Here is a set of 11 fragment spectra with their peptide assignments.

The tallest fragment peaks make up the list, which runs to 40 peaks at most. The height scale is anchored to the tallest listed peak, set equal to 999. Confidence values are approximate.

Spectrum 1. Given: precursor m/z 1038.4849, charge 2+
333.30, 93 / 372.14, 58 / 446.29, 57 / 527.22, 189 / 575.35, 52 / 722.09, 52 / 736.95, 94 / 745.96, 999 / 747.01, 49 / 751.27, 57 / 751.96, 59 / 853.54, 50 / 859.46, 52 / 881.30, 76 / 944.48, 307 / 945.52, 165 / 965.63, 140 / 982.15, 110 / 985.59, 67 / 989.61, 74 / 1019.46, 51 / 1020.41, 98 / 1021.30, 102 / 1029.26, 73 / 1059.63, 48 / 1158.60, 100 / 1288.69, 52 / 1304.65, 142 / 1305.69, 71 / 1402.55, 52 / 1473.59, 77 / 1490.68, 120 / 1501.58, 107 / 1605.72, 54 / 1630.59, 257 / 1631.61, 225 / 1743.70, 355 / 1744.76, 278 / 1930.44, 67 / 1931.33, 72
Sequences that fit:
1. (ac)-ASNGVDGESSADRNVEIWK (confidence 99%)
Modified residues: acetylation on the N-terminus; Explained intensity: 72%; Species: Magallana gigas
What each peak is: y13²⁺ (745.96), b17 (1743.70), y7 (944.48), b16 (1630.59), b16 M+1 (1631.61), y7 M+1 (945.52), y11 (1304.65), b18²⁺ (965.63), y13 (1490.68), y18²⁺ (982.15), b15 (1501.58), y13-H2O²⁺ (736.95), y2 (333.30), y16²⁺ (881.30), y11 M+1 (1305.69), b4 (372.14), b15²⁺ (751.27), y3 (446.29), y14 (1605.72), y4 (575.35), b9 (859.46), b13 (1288.69), b14 (1402.55), y8 (1059.63)

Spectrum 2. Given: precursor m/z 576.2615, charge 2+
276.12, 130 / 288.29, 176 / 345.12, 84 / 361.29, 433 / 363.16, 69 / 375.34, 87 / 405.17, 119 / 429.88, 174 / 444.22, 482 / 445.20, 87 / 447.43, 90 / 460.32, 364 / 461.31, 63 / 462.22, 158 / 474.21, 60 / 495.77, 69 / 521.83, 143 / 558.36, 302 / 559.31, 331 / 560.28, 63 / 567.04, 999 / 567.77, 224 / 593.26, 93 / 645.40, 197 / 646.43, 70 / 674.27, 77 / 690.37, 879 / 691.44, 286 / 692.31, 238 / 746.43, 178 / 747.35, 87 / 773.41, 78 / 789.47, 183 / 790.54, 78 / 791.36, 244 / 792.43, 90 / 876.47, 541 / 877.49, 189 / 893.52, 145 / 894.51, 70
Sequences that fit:
1. DC(cam)SVMVVGER (confidence 99%)
Modified residues: carbamidomethylation on C2; Explained intensity: 73%
What each peak is: parent-H2O²⁺ (567.04), y6 (690.37), y8 (876.47), b4-H2O (444.22), y3 (361.29), y4 (460.32), y5 (559.31), y6 M+1 (691.44), b7 (791.36), y8 M+1 (877.49), y7 (789.47), y8-H2O²⁺ (429.88), b4 (462.22), b2 (276.12), b5 (593.26), b7 M+1 (792.43), b4-H2O M+1 (445.20), b3-H2O (345.12), y7 M+1 (790.54), b7-H2O (773.41), b6-H2O (674.27), b3 (363.16), y5 M+1 (560.28), y4 M+1 (461.31)

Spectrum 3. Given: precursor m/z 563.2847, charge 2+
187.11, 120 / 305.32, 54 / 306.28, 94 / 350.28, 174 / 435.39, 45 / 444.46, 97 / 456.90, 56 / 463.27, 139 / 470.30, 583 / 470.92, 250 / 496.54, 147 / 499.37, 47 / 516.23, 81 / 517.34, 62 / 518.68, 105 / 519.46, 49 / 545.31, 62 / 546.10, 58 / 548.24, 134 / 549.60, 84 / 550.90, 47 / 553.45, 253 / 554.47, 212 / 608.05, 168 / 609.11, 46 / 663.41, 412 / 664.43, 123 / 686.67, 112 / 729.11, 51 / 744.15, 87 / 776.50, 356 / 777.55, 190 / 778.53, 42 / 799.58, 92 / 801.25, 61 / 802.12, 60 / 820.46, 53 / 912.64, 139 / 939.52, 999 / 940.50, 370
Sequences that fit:
1. SVYIDELMR (confidence 99%)
Modified residues: none; Explained intensity: 60%
What each peak is: y7 (939.52), y7²⁺ (470.30), y5 (663.41), y7 M+1 (940.50), y6 (776.50), y6 M+1 (777.55), b3 (350.28), b4 (463.27), y4 (548.24), y5 M+1 (664.43), b2 (187.11), y2 (306.28), b7 (820.46), a4 (435.39)

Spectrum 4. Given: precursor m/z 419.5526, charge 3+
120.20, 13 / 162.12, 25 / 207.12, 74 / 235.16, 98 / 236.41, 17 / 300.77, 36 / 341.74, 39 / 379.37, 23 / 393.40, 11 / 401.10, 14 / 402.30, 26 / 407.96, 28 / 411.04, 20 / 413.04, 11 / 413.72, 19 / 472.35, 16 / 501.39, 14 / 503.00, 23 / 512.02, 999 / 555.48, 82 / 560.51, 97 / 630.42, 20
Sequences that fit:
1. FSPVWLNEHK (confidence 90%)
Modified residues: none; Explained intensity: 73%
What each peak is: y8²⁺ (512.02), b2 (235.16), y9²⁺ (555.48), y8³⁺ (341.74), y8-H2O²⁺ (503.00)

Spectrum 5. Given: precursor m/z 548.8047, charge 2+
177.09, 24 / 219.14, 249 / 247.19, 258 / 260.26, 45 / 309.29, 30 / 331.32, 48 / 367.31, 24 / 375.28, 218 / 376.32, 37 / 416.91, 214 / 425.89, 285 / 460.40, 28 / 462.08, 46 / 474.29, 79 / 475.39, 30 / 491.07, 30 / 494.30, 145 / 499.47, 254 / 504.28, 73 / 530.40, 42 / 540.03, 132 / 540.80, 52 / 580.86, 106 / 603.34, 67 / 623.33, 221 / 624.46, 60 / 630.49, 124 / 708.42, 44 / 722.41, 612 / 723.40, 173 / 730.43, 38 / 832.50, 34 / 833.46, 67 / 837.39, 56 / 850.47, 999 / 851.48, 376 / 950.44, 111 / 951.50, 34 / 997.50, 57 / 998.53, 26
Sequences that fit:
1. VFQVEYALK (confidence 99%)
Modified residues: none; Explained intensity: 88%
What each peak is: y7 (850.47), y6 (722.41), y7 M+1 (851.48), y7²⁺ (425.89), b2 (247.19), y8²⁺ (499.47), a2 (219.14), y5 (623.33), b3 (375.28), y7-H2O²⁺ (416.91), y6 M+1 (723.40), y4 (494.30), parent-H2O²⁺ (540.03), b8 (950.44), b4 (474.29), b5 (603.34), y7-NH3 (833.46), y5 M+1 (624.46), y8 (997.50), b7 (837.39), y3 (331.32), y2 (260.26), b3 M+1 (376.32), y7-H2O (832.50), b8 M+1 (951.50), b4 M+1 (475.39), y8 M+1 (998.53)

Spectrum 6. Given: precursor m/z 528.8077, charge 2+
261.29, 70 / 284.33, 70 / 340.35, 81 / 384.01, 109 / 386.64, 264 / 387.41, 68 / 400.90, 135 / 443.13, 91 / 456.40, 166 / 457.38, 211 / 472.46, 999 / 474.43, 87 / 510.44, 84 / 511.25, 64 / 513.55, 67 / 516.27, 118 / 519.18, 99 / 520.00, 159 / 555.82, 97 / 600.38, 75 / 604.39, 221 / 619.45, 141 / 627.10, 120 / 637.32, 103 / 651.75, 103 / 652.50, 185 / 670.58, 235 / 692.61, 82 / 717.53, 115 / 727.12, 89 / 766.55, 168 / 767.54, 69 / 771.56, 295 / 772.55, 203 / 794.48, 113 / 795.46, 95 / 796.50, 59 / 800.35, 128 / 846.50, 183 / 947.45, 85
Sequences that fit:
1. LPELFPVNK (confidence 99%)
Modified residues: none; Explained intensity: 36%
What each peak is: y8²⁺ (472.46), y5 (604.39), y4 (457.38), y7 (846.50), parent-H2O²⁺ (520.00), y6 (717.53), b3 (340.35), b5 (600.38), y2 (261.29)

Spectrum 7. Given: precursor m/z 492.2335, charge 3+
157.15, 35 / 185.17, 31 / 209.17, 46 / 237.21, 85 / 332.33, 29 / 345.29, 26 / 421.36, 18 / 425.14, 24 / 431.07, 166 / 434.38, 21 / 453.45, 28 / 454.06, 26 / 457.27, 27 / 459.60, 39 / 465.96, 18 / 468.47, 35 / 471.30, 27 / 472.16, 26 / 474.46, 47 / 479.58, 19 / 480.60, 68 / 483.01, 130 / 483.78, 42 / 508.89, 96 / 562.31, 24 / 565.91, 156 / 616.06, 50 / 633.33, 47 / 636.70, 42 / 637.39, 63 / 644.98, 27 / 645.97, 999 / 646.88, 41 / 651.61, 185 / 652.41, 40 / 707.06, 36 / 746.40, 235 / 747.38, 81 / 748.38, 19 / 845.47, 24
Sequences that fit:
1. AIC(cam)NPGHYQTGTR (confidence 90%)
Modified residues: carbamidomethylation on C3; Explained intensity: 49%
What each peak is: y11²⁺ (645.97), y11³⁺ or a4 (431.07), y10²⁺ (565.91), y9²⁺ (508.89), b2 (185.17), b8²⁺ (457.27), b3 (345.29), y5 (562.31), y4 (434.38)

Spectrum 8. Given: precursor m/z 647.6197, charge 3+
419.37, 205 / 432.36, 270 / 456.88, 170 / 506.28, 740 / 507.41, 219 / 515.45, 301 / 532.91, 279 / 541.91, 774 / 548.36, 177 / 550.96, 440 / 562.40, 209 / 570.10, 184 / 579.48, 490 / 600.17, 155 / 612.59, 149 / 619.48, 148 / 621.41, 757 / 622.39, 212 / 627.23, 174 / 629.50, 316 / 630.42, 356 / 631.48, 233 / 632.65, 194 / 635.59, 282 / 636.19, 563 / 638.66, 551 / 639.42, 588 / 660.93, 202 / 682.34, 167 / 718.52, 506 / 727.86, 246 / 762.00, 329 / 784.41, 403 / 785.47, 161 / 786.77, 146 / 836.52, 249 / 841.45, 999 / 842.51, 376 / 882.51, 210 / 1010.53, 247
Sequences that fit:
1. YHTEFSYTAGYDSPFR (confidence 99%)
Modified residues: none; Explained intensity: 47%
What each peak is: y7 (841.45), y5 (621.41), y4 (506.28), b12²⁺ (718.52), b10²⁺ (579.48), b9²⁺ (550.96), y6 (784.41), y7 M+1 (842.51), b13²⁺ (762.00), b8²⁺ (515.45), y5 M+1 (622.39), y3 (419.37), b11²⁺ (660.93), y8²⁺ (456.88), y6 M+1 (785.47)

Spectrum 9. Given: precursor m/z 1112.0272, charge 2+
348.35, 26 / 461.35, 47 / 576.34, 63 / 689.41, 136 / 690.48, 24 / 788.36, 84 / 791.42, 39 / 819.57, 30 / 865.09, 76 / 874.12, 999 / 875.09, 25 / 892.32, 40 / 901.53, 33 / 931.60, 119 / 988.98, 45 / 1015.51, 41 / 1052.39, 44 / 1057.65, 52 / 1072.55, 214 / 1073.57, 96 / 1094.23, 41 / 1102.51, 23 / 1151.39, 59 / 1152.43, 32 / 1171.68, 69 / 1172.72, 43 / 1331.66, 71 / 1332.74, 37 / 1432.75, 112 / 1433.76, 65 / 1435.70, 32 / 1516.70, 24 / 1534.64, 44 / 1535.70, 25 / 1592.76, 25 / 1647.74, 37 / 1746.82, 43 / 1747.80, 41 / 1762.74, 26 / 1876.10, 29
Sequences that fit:
1. FVDDPGC(cam)TC(cam)VGNLVLDLSGGK (confidence 99%)
Modified residues: carbamidomethylation on C7 and carbamidomethylation on C9; Explained intensity: 94%
What each peak is: y17²⁺ (874.12), y11 (1072.55), y7 (689.41), y18²⁺ (931.60), y14 (1432.75), y11 M+1 (1073.57), y8 (788.36), y17-H2O²⁺ (865.09), y13 (1331.66), y12 (1171.68), y14 M+1 (1433.76), y6 (576.34), b10 (1151.39), y5 (461.35), y19²⁺ (988.98), b14 (1534.64), b9 (1052.39), y12 M+1 (1172.72), y17 (1746.82), y10 (1015.51), y17 M+1 (1747.80), b8 (892.32), b7 (791.42), y13 M+1 (1332.74), b15 (1647.74), y9 (901.53), b10 M+1 (1152.43), b13 (1435.70), y4 (348.35), b16 (1762.74), b14 M+1 (1535.70), y15 (1592.76), y7 M+1 (690.48), b14-H2O (1516.70)

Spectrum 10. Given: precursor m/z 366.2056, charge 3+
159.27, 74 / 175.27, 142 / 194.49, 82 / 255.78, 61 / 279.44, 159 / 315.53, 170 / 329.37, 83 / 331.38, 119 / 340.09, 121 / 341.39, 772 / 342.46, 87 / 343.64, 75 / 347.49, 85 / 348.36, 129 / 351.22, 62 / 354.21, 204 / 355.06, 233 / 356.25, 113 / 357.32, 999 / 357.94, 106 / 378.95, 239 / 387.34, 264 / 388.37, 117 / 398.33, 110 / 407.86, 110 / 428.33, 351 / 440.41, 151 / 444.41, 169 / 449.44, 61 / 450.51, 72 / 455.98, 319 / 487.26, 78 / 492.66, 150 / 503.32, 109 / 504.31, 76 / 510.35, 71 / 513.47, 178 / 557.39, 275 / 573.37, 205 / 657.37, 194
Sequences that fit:
1. ADDNKIVPPK (confidence 95%)
Modified residues: none; Explained intensity: 30%
What each peak is: y3 or y6²⁺ (341.39), y8²⁺ (455.98), b7²⁺ (378.95), b6 (657.37), y9²⁺ (513.47), y4 (440.41), y7²⁺ or b4-H2O (398.33), b6²⁺ (329.37), a2 (159.27)

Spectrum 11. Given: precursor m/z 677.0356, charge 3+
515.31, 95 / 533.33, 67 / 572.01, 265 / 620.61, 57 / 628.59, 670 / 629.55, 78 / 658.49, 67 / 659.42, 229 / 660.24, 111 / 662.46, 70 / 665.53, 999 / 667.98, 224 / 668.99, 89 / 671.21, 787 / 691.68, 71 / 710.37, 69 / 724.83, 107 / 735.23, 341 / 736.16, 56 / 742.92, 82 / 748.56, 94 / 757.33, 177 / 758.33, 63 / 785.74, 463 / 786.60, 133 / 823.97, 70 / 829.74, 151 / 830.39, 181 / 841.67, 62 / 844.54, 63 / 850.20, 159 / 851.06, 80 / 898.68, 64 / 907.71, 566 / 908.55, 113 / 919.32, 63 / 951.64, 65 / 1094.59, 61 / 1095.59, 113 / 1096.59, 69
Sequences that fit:
1. QSDETNVIINLIRPFNR (confidence 90%)
Modified residues: none; Explained intensity: 39%; Species: Magallana gigas
What each peak is: y10²⁺ (628.59), y15²⁺ (907.71), y13²⁺ (785.74), y12²⁺ (735.23), y9²⁺ (572.01), b7-NH3 (757.33), y14²⁺ (850.20), y8²⁺ or y4-H2O (515.31), y4 (533.33), b7-NH3 M+1 (758.33)

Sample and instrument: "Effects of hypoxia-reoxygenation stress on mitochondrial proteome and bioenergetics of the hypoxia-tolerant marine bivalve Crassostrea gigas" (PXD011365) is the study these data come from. This one is from Magallana gigas. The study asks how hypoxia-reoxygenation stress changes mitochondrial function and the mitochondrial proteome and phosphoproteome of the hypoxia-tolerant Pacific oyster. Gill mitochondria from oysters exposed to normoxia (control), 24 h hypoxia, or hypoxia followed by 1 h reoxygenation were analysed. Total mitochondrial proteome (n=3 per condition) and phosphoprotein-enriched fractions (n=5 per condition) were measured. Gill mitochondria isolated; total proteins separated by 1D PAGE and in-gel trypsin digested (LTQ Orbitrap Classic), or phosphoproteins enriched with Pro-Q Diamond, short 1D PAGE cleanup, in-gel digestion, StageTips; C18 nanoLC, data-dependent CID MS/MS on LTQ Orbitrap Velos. Recorded for this sample: material: gill mitochondria; extract: phosphoprotein-enriched mitochondrial proteins. The proteins were cleaved with trypsin. The fragment scans are low resolution (about ±0.5 m/z).